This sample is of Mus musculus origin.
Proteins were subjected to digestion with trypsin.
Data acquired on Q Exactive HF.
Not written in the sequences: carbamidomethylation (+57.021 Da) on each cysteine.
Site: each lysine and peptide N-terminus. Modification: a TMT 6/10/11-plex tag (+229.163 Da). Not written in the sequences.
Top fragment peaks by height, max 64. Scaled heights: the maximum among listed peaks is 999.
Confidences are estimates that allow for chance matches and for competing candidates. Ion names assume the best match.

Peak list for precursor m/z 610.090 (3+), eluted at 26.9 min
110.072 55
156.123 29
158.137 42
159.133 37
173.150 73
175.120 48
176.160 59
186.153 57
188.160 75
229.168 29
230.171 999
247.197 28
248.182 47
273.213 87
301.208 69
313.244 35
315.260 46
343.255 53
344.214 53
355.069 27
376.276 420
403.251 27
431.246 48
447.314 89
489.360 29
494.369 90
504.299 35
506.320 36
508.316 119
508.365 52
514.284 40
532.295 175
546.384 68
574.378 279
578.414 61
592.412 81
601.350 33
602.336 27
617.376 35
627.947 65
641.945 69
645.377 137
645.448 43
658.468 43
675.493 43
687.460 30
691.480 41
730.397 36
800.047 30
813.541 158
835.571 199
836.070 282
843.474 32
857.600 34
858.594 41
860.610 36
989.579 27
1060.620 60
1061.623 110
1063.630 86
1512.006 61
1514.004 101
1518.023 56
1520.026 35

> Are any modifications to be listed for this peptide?
None to report.

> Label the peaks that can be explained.
m/z 230.17: whole tag
m/z 273.21: a1
m/z 301.21: b1
m/z 376.28: y1
m/z 447.31: y2
m/z 508.37: b3++
m/z 546.38: y3
m/z 592.41: b5++
m/z 641.95: b6++
m/z 645.45: y4
m/z 658.47: b2
m/z 691.48: b7++
m/z 813.54: y6

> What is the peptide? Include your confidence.
1) AKKPAVVAK (confident)

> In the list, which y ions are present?
y1, y2, y3, y4 and y6.

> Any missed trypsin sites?
It contains 1, located after K2.

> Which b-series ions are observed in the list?
b1, b2, b3, b5, b6 and b7.

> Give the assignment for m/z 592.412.
Identity of m/z 592.412: b5++ - the first 5 residues (AKKPA), charge 2+.